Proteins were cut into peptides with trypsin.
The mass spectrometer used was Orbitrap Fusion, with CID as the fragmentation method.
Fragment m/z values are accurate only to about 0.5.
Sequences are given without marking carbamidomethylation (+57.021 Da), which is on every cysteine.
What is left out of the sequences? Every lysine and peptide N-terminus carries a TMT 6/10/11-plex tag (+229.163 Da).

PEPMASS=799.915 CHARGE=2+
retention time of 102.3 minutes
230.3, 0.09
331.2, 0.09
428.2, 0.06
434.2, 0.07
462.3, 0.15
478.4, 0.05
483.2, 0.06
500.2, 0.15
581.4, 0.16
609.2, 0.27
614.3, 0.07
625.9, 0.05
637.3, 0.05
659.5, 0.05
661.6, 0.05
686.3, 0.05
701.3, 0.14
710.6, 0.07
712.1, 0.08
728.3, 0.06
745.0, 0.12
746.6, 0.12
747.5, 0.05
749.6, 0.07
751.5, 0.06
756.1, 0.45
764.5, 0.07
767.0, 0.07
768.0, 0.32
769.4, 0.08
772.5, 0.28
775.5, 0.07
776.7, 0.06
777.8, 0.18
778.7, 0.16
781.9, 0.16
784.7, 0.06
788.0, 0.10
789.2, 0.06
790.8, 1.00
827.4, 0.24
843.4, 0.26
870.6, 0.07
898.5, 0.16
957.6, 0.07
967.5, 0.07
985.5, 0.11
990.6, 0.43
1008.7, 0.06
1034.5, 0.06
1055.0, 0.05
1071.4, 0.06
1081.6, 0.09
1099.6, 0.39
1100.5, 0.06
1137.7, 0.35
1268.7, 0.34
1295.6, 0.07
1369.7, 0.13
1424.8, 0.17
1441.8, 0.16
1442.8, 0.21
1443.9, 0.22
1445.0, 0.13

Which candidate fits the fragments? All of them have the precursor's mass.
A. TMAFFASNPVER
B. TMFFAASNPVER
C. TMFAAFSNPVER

B fits best.

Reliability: 99%
Fragment annotation: 500.2 -> y4, 614.3 -> y5, 701.3 -> y6, 772.5 -> y7, 843.4 -> y8, 990.6 -> y9, 1137.7 -> y10, 1268.7 -> y11, 331.2 -> b1, 462.3 -> b2, 609.2 -> b3, 756.1 -> b4, 827.4 -> b5, 898.5 -> b6, 985.5 -> b7, 1099.6 -> b8, 1295.6 -> b10, 1424.8 -> b11, 483.2 -> y4-NH3, 967.5 -> b7-H2O, 1081.6 -> b8-H2O, 434.2 -> a2, 581.4 -> a3, 870.6 -> a6, 957.6 -> a7, 790.8 -> parent-H2O++, 1100.5 -> b8 13C